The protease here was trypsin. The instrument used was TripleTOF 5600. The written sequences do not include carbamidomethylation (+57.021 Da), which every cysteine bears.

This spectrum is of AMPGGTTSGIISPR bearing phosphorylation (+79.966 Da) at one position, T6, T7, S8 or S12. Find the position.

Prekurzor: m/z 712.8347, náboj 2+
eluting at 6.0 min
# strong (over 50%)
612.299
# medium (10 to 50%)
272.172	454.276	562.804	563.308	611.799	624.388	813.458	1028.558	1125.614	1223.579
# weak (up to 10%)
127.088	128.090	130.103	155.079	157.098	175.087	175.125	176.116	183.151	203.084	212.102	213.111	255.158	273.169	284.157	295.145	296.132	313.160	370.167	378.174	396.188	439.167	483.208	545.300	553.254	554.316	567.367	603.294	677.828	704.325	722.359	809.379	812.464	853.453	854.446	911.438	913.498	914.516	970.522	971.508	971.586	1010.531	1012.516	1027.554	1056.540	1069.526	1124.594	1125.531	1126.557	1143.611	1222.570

Compatible with y3 at 439.167 and y6 at 722.359: S12. Not compatible: S8. The evidence from y3 at 439.167, y6 at 722.359 and y7 at 809.379 fits S12 and not T7. The evidence from y3 at 439.167, y6 at 722.359 and y7 at 809.379 fits S12 and not T6. S12 is the modified position, so the peptide reads AMPGGTTSGIIS(ph)PR.

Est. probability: 99%
Assigned peaks:
175.087: a2
203.084: b2
212.102: internal PGG
272.172: y2
396.188: y7-H2O^2
439.167: y3
454.276: y4-H3PO4
562.804: y12-H3PO4^2
567.367: y5-H3PO4
603.294: y12-NH3^2
611.799: y12^2
624.388: y6-H3PO4
704.325: prec-NH3^2
722.359: y6
809.379: y7
812.464: y8-H3PO4
913.498: y9-H3PO4
970.522: y10-H3PO4
1027.554: y11-H3PO4
1124.594: y12-H3PO4
1125.531: y11
1222.570: y12